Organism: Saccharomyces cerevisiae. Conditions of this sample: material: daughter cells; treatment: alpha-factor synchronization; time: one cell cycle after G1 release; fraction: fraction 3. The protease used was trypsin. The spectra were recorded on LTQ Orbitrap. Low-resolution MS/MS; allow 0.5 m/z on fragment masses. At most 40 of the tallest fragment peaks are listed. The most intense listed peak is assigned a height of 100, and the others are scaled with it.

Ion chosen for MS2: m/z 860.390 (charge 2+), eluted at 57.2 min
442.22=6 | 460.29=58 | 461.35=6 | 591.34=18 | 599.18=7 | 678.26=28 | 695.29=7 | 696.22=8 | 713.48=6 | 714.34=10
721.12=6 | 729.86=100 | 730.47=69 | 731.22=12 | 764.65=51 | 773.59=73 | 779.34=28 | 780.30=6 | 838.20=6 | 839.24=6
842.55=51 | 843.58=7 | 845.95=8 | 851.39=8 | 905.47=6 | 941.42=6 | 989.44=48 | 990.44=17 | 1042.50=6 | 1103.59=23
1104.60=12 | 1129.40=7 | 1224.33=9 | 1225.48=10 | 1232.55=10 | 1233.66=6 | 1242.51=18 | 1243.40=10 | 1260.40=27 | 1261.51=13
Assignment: SSSPEENPITSMPSEK
Conf.: almost certain, 99%
Next best: none found
Intensity explained: 69%
Bond coverage: 9 of 15
Species: Saccharomyces cerevisiae
Observed mass: 1718.765 Da
Stretches of unproven order: P4-E5, P8-I9, P13-K16
Matched peaks:
ion	m/z
y4-H2O	442.22
y4	460.29
y4 isotope	461.35
y5	591.34
b6-H2O	599.18
y6	678.26
b7-NH3	714.34
y13++	729.86
b7	731.22
y14++	773.59
y7	779.34
y7 isotope	780.30
precursor-H2O++	851.39
b9	941.42
y9	989.44
y9 isotope	990.44
b10	1042.50
y10	1103.59
y10 isotope	1104.60
b11	1129.40
y11	1232.55
y11 isotope	1233.66
b12-H2O	1242.51
b12-H2O isotope	1243.40
b12	1260.40
b12 isotope	1261.51